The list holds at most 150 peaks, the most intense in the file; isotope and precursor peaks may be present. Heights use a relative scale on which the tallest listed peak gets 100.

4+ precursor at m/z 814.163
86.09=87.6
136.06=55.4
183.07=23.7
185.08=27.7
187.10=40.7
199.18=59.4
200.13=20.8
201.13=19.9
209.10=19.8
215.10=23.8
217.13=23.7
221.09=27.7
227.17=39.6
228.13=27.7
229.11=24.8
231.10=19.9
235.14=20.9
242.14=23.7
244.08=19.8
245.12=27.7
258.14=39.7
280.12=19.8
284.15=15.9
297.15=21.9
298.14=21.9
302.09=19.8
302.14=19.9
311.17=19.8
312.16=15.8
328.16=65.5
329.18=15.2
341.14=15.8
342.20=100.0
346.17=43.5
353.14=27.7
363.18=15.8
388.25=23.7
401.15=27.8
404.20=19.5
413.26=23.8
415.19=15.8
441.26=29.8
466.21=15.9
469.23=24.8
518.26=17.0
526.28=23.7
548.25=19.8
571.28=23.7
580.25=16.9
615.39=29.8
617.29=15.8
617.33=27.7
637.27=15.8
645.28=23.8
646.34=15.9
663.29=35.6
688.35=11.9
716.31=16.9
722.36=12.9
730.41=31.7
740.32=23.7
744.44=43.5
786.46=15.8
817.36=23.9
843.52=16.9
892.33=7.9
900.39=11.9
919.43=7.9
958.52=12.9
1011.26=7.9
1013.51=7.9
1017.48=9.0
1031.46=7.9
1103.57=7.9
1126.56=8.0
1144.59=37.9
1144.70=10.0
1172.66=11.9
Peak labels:
  388.25 y3
  615.39 y5
  744.44 y6
  958.52 y8
  1144.59 y10
  342.20 b3
  441.26 b4
  786.46 b7
  258.14 y2-NH3
  1126.56 y10-H2O
  199.18 a2
  312.16 internal DVP
  346.17 internal PFT
  548.25 internal PFTMA
Proposed peptides: {"LLDVPFTMADATTLTEAGYVGEDVENIIQK": "fairly high"}
Modified residues: none; Chemical formula: C144H229N33O50S; Share of listed intensity explained: 25%; From protein: ATP-dependent Clp protease ATP-binding subunit ClpX (clpX, P0A6H3); Location: 135-164; Taxon: Escherichia coli

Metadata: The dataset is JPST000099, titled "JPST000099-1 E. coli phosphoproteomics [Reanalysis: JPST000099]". Sample: Escherichia coli. The sample: extract: phosphopeptide enrichment. Proteins were proteolysed with trypsin. Analysis was carried out on TripleTOF 5600.